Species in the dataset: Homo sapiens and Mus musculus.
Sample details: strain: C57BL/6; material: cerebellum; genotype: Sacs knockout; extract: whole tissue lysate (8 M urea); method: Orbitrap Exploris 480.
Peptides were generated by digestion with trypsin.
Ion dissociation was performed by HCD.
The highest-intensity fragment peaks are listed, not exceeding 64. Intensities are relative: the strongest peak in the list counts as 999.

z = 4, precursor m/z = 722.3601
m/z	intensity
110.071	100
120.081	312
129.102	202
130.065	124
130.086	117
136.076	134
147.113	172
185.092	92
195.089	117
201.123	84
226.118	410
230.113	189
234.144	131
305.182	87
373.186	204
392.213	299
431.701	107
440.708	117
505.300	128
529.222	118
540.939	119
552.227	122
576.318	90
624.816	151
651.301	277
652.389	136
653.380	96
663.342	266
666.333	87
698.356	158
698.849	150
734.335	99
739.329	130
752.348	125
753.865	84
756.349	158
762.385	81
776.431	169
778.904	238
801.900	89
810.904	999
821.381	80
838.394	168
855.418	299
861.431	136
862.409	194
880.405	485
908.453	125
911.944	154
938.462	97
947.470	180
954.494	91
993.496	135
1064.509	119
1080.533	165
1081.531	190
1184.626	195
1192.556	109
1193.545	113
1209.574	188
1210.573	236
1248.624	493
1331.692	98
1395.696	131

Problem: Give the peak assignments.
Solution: {"147.113": "y1", "576.318": "y5", "663.342": "y6", "776.431": "y7", "1248.624": "y11", "624.816": "y11++", "1395.696": "y12", "698.356": "y12++", "762.385": "y13++", "810.904": "y14++", "540.939": "y14+++", "861.431": "y15++", "911.944": "y16++", "947.470": "y17++", "195.089": "b2", "552.227": "b5", "651.301": "b6", "752.348": "b7", "880.405": "b8", "440.708": "b8++", "993.496": "b9", "129.102": "y1-H2O", "130.086": "y1-NH3", "1184.626": "y11-CH4SO", "1331.692": "y12-CH4SO", "753.865": "y13-NH3++", "778.904": "y14-CH4SO++", "801.900": "y14-H2O++", "938.462": "y17-H2O++", "734.335": "b7-H2O", "862.409": "b8-H2O", "431.701": "b8-H2O++", "201.123": "internal-VT", "226.118": "internal-PQ", "230.113": "internal-TQ", "373.186": "internal-PQF", "110.071": "imm(H)", "120.081": "imm(F)"}

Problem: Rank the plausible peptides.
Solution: GHNGWVTQIATTPQFPDM(+15.99)ILSASRDK (near certain, 99%)